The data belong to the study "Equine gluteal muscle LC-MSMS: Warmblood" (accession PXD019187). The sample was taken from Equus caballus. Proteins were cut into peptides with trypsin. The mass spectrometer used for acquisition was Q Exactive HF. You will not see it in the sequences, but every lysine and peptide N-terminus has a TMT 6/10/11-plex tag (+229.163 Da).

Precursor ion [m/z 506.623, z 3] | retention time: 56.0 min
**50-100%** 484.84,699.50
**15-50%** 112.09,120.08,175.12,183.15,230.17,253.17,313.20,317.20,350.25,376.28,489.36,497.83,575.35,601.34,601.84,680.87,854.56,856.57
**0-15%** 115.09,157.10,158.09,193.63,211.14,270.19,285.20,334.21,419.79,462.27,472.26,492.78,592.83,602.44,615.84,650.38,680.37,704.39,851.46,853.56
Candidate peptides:
1) SPPRFELSSLR - firm, 99%
Calculated monoisotopic mass: 1516.8565 Da
Explained intensity: 36%
Cleavages seen: 7 of 10
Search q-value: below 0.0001
Protein match: Titin (TTN, A0A5F5PKC5)
Organism: Equus caballus
Order not shown by the fragments: P2-R4
Peak assignments: 175.12 y1, 462.27 y4, 575.35 y5, 704.39 y6, 851.46 y7, 601.34 y10++, 317.20 b1, 334.21 b4++, 472.26 b6++, 615.84 b9++, 158.09 y1-NH3, 270.19 y2-H2O, 592.83 y10-NH3++, 650.38 b4-NH3, 112.09 imm. R-NH3, 120.08 imm. F, 230.17 whole tag, 601.84 y10++ iso1